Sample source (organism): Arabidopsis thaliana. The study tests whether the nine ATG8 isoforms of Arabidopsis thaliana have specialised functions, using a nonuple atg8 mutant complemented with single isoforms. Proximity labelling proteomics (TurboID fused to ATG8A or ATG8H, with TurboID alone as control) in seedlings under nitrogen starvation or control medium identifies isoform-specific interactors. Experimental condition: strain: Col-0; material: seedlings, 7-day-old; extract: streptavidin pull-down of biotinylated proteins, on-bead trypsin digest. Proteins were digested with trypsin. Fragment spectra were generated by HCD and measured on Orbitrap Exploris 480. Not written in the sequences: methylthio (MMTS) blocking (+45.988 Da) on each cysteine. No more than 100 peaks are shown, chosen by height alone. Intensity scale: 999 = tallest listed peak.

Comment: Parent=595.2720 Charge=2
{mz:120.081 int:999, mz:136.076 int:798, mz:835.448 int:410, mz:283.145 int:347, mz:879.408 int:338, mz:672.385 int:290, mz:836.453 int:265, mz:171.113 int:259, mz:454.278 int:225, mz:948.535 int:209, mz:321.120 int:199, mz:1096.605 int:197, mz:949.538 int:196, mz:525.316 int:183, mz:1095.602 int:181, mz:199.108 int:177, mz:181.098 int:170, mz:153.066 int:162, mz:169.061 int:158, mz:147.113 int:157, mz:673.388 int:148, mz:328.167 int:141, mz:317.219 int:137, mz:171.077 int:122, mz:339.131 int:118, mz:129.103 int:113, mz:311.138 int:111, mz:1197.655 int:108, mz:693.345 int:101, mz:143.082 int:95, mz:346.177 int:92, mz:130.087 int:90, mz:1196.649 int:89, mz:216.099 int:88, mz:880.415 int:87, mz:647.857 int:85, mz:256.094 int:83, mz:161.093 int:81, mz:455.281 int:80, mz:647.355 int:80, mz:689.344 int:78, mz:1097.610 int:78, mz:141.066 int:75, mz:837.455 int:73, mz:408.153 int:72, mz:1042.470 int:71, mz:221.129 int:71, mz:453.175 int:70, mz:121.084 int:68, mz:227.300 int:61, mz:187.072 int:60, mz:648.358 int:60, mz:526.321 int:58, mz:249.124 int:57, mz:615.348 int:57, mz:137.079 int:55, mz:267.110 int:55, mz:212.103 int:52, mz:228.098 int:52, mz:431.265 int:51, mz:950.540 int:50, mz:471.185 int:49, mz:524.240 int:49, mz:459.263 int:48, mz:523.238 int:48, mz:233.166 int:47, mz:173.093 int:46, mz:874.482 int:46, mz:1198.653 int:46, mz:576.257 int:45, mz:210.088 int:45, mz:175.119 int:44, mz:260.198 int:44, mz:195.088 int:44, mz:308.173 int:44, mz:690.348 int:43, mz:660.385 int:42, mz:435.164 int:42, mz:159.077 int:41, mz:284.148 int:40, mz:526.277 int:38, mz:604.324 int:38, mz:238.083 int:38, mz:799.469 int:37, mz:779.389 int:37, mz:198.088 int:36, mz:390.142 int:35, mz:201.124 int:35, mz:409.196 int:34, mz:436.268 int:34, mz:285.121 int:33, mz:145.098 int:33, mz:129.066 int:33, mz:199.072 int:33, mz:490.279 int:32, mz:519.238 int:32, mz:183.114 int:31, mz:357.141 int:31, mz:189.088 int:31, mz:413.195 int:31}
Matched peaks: y1 +K 147.113, y2 +L 260.198, y3 +C 409.196, y4 +N 523.238, y6 +GL 693.345, y8 +GE 879.408, y9 +Y 1042.470, b2 +FY 311.138, y1-H2O 129.103, y1-NH3 130.087, a2 283.145, immonium F 120.081, immonium Y 136.076, immonium F isotope 121.084, immonium Y isotope 137.079, a2 isotope 284.148, y8 isotope 880.415
Call: FYGEGLNCLK
Posterior probability: 99%
Measured neutral mass: 1188.529 Da | Residues the ladder does not order: G3-E4, G5-L6